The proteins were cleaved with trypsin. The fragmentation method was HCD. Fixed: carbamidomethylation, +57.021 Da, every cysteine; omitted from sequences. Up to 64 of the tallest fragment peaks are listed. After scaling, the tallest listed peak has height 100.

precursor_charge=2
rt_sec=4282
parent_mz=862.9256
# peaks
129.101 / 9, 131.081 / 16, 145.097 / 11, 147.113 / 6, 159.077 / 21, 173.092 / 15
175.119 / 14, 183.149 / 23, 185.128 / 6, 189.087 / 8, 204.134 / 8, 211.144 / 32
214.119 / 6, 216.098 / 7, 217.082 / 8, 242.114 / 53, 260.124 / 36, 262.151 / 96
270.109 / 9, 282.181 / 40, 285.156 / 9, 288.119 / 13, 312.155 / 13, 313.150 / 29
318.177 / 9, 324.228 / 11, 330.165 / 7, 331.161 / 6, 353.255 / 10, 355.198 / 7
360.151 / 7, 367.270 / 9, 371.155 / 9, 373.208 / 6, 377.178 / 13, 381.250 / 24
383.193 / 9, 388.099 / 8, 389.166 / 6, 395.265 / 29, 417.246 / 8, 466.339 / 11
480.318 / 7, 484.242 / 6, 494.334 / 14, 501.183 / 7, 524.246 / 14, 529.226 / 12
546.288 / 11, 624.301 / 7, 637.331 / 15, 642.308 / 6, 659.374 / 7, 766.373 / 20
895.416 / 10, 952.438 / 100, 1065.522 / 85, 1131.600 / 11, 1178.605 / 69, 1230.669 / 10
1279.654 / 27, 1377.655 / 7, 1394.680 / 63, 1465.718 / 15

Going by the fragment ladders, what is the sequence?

Charge 2+ and m/z 862.9256 put the neutral mass of the precursor at 1723.837 Da.

For the y series, read from the C-terminus and start from water plus a proton (19.018):
y1 175.119: +156.101 = R
y2 262.151: +87.032 = S
y3 377.178: +115.027 = D
y4 524.246: +147.068 = F
y5 637.331: +113.085 = L/I
y6 766.373: +129.042 = E
y7 895.416: +129.043 = E
y8 952.438: +57.022 = G
y9 1065.522: +113.084 = L/I
y10 1178.605: +113.083 = L/I
y11 1279.654: +101.049 = T
y12 1394.680: +115.026 = a mass that would fit D
y13 1465.718: +71.038 = A
From: last y ion; to: whole peptide (MH+); difference: 259.13 = maybe K + M; order not shown

Stepping through the b ions from the N-terminus, beginning from a proton (1.007):
b2 159.077: +158.070 = maybe A + S, or G + T; order not shown
b3 260.124: +101.047 = T
b4 331.161: +71.037 = A

So far the sequence reads (158.070 Da)TA(115.026 Da)TLLGEELFDSR, with masses in place of the unread parts. Read L as L or I.

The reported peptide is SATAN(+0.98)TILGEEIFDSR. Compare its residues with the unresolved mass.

- SA: calculated 158.069, observed 158.070
- N(+0.98): calculated 115.027, observed 115.026
Peptide mass: 1723.826 Da (calculated).

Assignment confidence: 99%
Fragment ions:
  175.119 y1
  262.151 y2
  377.178 y3
  524.246 y4
  637.331 y5
  766.373 y6
  895.416 y7
  952.438 y8
  1065.522 y9
  1178.605 y10
  1279.654 y11
  1394.680 y12
  1465.718 y13
  159.077 b2
  260.124 b3
  331.161 b4
  360.151 y3-17
  1377.655 y12-17
  242.114 b3-18
  313.150 b4-18
  529.226 b6-18
  642.308 b7-18
  131.081 a2
  145.097 int AT-28
  173.092 int AT
  189.087 int N(+0.98)T-28
  217.082 int N(+0.98)T
  270.109 int TAN(+0.98)-18
  288.119 int TAN(+0.98)
  312.155 int N(+0.98)TI-18
  330.165 int N(+0.98)TI
  389.166 int TAN(+0.98)T